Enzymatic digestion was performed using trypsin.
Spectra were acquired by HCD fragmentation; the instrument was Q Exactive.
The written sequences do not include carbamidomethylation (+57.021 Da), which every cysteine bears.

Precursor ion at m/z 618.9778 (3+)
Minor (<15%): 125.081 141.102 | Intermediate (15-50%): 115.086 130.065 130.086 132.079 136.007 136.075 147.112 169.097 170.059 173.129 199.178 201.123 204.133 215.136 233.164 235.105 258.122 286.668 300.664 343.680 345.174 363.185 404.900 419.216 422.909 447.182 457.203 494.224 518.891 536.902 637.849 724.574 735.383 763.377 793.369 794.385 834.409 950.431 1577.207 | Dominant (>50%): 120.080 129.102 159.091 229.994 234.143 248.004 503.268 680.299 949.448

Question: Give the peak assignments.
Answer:
mz,ion
120.080,imm(F)
129.102,y1-H2O
130.086,y1-NH3
136.075,imm(Y)
141.102,internal-AP-CO
147.112,y1
159.091,imm(W)
169.097,internal-AP
234.143,y2
235.105,internal-YA
300.664,b6++
345.174,y3-H2O
363.185,y3
447.182,internal-PYAD
494.224,y4
503.268,b5
680.299,y5
763.377,b7
949.448,b9

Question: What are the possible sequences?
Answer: GRAFAPYADLIWMESK (99%)

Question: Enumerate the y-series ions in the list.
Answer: y1, y2, y3, y4 and y5.

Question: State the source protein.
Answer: Isocitrate lyase (DASC09_003340, A0AAV5QE71, Saccharomycopsis crataegensis), residues 389 to 404.